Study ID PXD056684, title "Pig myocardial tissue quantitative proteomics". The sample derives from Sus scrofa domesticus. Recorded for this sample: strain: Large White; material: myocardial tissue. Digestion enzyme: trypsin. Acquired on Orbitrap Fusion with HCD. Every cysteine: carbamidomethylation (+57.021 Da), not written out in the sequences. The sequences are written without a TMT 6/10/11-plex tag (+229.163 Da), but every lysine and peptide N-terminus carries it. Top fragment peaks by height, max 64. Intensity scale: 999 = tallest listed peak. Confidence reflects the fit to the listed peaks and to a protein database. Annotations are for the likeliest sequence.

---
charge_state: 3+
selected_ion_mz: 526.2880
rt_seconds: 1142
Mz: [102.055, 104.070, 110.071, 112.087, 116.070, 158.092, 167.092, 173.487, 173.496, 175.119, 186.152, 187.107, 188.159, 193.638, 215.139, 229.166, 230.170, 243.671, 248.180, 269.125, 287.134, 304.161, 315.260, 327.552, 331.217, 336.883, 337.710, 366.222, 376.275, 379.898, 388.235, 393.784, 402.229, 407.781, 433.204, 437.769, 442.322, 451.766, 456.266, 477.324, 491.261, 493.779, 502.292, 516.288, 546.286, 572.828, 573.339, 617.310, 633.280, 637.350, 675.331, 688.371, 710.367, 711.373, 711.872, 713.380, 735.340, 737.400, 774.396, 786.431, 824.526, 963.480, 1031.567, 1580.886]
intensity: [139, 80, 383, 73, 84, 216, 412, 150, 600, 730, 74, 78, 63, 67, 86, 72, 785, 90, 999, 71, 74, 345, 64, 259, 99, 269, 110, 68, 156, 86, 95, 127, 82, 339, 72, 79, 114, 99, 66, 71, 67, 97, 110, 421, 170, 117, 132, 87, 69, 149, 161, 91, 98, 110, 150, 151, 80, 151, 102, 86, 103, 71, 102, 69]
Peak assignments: 175.12 y1; 304.16 y2; 433.20 y3; 546.29 y4; 675.33 y5; 774.40 y6; 193.64 b1^2+; 402.23 b5^2+; 451.77 b6^2+; 1031.57 b7; 516.29 b7^2+; 572.83 b8^2+; 637.35 b9^2+; 158.09 y1-17; 287.13 y2-17; 786.43 b5-17; 102.06 immonium E; 112.09 immonium R-17; 230.17 cleaved tag
Possible peptides:
1. RQTSTVELEER: 99%
Calculated mass: 1575.8419 Da
Mass error: +0.1 ppm
Matched intensity: 37%
Cleavages seen: 7 of 10
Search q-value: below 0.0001
Precursor neutral mass: 1575.842 Da